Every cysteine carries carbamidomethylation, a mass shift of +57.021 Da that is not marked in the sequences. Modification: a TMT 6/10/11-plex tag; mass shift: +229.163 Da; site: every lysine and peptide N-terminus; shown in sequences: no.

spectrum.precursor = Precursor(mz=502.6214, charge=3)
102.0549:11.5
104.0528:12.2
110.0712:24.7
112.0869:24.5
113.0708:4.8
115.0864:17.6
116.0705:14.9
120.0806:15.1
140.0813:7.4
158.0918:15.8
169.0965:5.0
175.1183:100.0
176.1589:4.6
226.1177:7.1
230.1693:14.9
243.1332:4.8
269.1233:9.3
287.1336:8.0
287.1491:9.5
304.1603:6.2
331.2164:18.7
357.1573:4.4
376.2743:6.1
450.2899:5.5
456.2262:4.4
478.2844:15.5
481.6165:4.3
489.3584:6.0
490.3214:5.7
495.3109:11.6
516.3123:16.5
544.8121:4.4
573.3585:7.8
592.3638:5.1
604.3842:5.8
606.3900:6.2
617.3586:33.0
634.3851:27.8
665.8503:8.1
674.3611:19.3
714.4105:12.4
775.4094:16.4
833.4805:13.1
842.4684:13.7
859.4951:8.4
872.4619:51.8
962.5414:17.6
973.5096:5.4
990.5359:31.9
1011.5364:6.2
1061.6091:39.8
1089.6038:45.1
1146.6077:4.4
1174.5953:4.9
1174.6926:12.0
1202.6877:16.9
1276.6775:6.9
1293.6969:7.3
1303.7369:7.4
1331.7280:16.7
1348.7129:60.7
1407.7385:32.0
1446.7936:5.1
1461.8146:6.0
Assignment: TFRPAGMVIER (99%)
PTMs: only the fixed ones | Calculated mass: 1504.8387 Da | Intensity explained: 67% | Bond coverage: 9 of 10 | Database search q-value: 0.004 | Protein: Laminin subunit beta-1 (NEMVEDRAFT_v1g187372, A7S9X8) | Position in protein: 128-138 | Taxon: Nematostella vectensis
Matched peaks: 175.1183 -> y1 | 304.1603 -> y2 | 516.3123 -> y4 | 775.4094 -> y7 | 872.4619 -> y8 | 331.2164 -> b1 | 478.2844 -> b2 | 634.3851 -> b3 | 859.4951 -> b6 | 990.5359 -> b7 | 1089.6038 -> b8 | 1202.6877 -> b9 | 1331.7280 -> b10 | 158.0918 -> y1-NH3 | 287.1336 -> y2-NH3 | 1011.5364 -> y9-NH3 | 617.3586 -> b3-NH3 | 714.4105 -> b4-NH3 | 842.4684 -> b6-NH3 | 973.5096 -> b7-NH3 | 450.2899 -> a2 | 606.3900 -> a3 | 962.5414 -> a7 | 1061.6091 -> a8 | 1174.6926 -> a9 | 1303.7369 -> a10 | 169.0965 -> int PA | 226.1177 -> int PAG | 243.1332 -> int IE | 357.1573 -> int PAGM | 456.2262 -> int PAGMV | 102.0549 -> immonium E | 104.0528 -> immonium M | 112.0869 -> immonium R-NH3 | 120.0806 -> immonium F | 230.1693 -> whole tag

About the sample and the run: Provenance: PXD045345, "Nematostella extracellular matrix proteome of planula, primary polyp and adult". The biological material was derived from Nematostella vectensis. Conditions of this sample: material: decellularized mesoglea (extracellular matrix). Protein cleavage by trypsin. Tandem mass spectra were obtained on Q Exactive.